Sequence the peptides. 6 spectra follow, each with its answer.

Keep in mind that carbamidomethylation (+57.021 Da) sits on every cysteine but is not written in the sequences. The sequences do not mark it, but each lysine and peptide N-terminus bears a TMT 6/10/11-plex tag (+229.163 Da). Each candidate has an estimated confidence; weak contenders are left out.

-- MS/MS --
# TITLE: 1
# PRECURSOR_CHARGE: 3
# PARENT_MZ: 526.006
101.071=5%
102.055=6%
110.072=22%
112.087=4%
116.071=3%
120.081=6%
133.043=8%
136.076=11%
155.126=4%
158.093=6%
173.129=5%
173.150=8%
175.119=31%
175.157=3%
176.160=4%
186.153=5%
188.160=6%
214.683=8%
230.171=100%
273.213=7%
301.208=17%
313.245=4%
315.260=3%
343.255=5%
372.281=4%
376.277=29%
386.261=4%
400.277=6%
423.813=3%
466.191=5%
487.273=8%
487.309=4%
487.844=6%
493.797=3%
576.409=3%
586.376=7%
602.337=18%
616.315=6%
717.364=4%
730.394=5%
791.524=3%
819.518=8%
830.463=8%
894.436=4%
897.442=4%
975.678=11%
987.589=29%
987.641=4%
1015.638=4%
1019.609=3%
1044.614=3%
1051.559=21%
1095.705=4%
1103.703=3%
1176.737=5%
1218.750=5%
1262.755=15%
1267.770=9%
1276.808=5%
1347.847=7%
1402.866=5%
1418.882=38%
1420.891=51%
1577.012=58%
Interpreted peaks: y1 at 376.277, y3++ at 423.813, y4++ at 487.844, y6 at 1176.737, b1 at 301.208, b2 at 400.277, b3 at 487.309, b4 at 602.337, b5 at 730.394, a1 at 273.213, a2 at 372.281, imm(Q) at 101.071, intact tag at 230.171
Ranked matches:
- AVSDQLKK: good, 90%
Modifications: only the fixed ones
Source protein: Helicase-like transcription factor (HLTF, Q14527)
Measured neutral mass: 1574.996 Da

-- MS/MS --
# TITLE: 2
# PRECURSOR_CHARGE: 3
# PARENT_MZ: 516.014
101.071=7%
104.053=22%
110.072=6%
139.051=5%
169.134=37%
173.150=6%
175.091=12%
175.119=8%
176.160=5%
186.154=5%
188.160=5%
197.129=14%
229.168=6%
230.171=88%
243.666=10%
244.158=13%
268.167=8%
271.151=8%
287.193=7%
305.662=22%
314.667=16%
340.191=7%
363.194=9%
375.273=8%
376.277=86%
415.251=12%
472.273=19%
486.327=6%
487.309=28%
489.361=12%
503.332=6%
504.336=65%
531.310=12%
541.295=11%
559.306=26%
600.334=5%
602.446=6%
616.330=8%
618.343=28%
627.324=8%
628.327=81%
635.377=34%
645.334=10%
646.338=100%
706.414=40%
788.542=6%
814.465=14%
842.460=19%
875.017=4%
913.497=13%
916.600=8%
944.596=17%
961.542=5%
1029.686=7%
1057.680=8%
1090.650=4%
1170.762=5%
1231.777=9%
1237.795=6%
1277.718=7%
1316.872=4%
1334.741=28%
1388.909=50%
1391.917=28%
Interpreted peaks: y1 at 376.277, y2 at 489.361, y3 at 602.446, b4 at 944.596, b5 at 1057.680, b6 at 1170.762, a3 at 788.542, a4 at 916.600, a5 at 1029.686, imm(Q) at 101.071, intact tag at 230.171
Ranked matches:
- TKQQILK: good, 90%
Modifications: only the fixed ones
Source protein: ATP-dependent RNA helicase DDX54 (DDX54, Q8TDD1)
Measured neutral mass: 1545.020 Da

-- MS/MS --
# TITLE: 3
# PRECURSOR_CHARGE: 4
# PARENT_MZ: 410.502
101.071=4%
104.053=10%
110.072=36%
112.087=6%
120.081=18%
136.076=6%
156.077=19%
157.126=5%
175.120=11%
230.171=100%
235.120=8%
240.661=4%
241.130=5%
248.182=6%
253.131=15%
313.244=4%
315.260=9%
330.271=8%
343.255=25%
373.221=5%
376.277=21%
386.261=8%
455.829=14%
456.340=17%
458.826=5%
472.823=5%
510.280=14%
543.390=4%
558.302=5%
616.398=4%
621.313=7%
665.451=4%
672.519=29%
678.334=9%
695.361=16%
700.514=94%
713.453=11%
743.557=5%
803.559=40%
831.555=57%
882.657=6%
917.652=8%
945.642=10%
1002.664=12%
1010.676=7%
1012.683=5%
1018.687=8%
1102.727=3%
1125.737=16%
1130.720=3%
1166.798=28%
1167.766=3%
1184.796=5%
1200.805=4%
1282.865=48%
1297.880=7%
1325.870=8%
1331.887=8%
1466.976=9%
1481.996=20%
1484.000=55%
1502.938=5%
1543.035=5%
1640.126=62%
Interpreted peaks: y1 at 156.077, y2 at 253.131, y4 at 510.280, y6 at 695.361, b1 at 343.255, b2 at 700.514, b3 at 831.555, b4++ at 472.823, y2-H2O at 235.120, y5-NH3 at 621.313, y6-NH3 at 678.334, a1 at 315.260, a2 at 672.519, a3 at 803.559, imm(Q) at 101.071, imm(M) at 104.053, imm(H) at 110.072, imm(R-NH3) at 112.087, intact tag at 230.171
Ranked matches:
- LKMLGQTRPH: firm, 99%
Modifications: only the fixed ones
Source protein: Focal adhesion kinase 1 (PTK2, Q05397)
Measured neutral mass: 1637.979 Da

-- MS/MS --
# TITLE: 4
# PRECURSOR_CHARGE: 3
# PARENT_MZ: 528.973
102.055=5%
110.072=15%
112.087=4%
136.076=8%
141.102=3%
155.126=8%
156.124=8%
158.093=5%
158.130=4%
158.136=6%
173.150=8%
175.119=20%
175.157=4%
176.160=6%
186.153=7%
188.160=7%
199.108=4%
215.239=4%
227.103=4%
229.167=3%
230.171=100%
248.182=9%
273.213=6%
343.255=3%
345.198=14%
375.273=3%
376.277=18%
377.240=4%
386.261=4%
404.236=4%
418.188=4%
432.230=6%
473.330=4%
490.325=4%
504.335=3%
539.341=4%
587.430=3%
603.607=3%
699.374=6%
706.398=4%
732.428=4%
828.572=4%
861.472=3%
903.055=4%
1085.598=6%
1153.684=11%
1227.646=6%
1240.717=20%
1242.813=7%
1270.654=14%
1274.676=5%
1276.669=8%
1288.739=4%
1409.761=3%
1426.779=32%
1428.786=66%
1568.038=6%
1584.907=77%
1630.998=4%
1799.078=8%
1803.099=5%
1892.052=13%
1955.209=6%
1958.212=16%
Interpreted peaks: y1 at 376.277, y2 at 539.341, y3 at 699.374, y5 at 1153.684, y6 at 1240.717, b1 at 345.198, b2 at 432.230, a2 at 404.236, precursor at 1584.907, imm(Y) at 136.076, intact tag at 230.171
Ranked matches:
- DSPKCYK: good, 90%
Modifications: only the fixed ones
Source protein: Proteasome subunit beta type-1 (PSMB1, P20618)
Measured neutral mass: 1583.897 Da

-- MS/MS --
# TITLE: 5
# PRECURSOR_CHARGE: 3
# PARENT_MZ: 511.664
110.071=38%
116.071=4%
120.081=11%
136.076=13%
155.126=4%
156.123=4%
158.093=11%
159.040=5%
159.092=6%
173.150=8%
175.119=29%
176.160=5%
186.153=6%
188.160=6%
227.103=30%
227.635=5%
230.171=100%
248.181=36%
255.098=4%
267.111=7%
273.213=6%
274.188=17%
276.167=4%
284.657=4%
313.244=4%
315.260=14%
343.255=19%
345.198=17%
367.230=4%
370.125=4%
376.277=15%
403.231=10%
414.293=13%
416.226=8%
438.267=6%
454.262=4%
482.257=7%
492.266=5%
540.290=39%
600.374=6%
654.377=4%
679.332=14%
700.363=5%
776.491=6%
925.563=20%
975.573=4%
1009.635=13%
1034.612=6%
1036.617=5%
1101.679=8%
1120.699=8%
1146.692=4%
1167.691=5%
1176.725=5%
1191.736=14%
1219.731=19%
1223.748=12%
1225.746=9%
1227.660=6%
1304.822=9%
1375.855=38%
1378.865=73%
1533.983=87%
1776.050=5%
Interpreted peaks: y1 at 376.277, b1 at 343.255, b2 at 414.293, b3 at 600.374, y5-H2O at 1101.679, a1 at 315.260, imm(W) at 159.092, intact tag at 230.171
Ranked matches:
- LAWAKEK: good, 85%
Modifications: only the fixed ones
Source protein: Hydroxyacylglutathione hydrolase, mitochondrial (HAGH, Q16775)
Measured neutral mass: 1531.970 Da

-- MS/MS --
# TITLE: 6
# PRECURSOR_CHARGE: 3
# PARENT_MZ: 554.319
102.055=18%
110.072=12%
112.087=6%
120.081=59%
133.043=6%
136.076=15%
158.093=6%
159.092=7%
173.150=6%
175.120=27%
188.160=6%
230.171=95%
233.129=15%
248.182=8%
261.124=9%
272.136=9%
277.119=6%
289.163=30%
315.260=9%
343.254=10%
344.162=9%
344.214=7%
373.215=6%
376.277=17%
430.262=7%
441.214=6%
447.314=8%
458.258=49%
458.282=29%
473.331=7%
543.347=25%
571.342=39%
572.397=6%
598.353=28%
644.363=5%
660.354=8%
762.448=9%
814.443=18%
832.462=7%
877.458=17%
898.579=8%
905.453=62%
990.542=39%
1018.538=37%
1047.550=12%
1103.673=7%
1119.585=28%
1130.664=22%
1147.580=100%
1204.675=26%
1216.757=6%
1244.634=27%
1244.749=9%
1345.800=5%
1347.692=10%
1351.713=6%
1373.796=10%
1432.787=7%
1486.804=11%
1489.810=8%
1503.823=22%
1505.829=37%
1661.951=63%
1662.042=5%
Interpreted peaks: y1 at 175.120, y2 at 289.163, b1 at 343.254, b2 at 458.282, b3 at 644.363, b5 at 1130.664, y1-NH3 at 158.093, y2-NH3 at 272.136, a1 at 315.260, imm(E) at 102.055, imm(R-NH3) at 112.087, imm(W) at 159.092, intact tag at 230.171
Ranked matches:
- IDWEKLENR: good, 90%
Modifications: only the fixed ones
Source protein: Protein kinase C alpha type (PRKCA, P17252)
Measured neutral mass: 1659.935 Da

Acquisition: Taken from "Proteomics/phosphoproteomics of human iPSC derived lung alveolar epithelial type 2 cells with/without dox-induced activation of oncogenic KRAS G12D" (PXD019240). Biological source: Homo sapiens. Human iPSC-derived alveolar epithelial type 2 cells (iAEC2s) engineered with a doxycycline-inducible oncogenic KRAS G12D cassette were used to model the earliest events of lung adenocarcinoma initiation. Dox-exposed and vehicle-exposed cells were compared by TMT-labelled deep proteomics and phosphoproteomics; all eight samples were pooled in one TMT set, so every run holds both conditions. Digestion protease: trypsin. Mass spectrometer: Q Exactive HF-X. Fragment m/z values are singly charged equivalents where a charge could be assigned, and as recorded otherwise.